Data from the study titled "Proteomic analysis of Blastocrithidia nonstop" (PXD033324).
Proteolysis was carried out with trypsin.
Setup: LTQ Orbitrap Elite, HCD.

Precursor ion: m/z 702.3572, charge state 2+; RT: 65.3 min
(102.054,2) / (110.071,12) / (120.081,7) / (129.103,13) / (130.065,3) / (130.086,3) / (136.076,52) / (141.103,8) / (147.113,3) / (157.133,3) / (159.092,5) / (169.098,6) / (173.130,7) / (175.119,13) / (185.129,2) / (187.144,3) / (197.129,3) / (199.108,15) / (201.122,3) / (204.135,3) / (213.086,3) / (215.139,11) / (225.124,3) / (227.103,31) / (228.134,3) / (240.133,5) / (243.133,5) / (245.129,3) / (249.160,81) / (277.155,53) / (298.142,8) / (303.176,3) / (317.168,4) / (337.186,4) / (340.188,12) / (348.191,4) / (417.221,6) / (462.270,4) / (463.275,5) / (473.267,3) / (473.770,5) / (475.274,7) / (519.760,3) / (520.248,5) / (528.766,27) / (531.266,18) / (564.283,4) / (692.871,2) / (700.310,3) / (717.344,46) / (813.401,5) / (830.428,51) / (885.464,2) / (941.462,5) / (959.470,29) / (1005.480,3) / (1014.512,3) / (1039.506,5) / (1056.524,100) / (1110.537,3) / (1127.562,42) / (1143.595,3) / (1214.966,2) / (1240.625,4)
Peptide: YLAPELWNNQR
How sure: 0.50
Other possibilities: YLAPEIWNNQR 0.50
Marked peaks (first sequence): y1 175.12 | y2 303.18 | y3 417.22 | y4 531.27 | y5 717.34 | y6 830.43 | y7 959.47 | y8 1056.52 | y8^2 528.77 | y9 1127.56 | y9^2 564.28 | b2 277.16 | b3 348.19 | y6-NH3 813.40 | y7-H2O 941.46 | y8-NH3 1039.51 | y8-H2O^2 519.76 | y8-NH3^2 520.25 | y9-NH3 1110.54 | a2 249.16 | internal AP-CO 141.10 | internal LA-CO 157.13 | internal AP 169.10 | internal LA 185.13 | internal PE-CO 199.11 | internal EL-CO 215.14 | internal EL-H2O 225.12 | internal PE 227.10 | internal EL 243.13 | internal APE 298.14 | internal PEL 340.19 | imm(E) 102.05 | imm(Y) 136.08 | imm(W) 159.09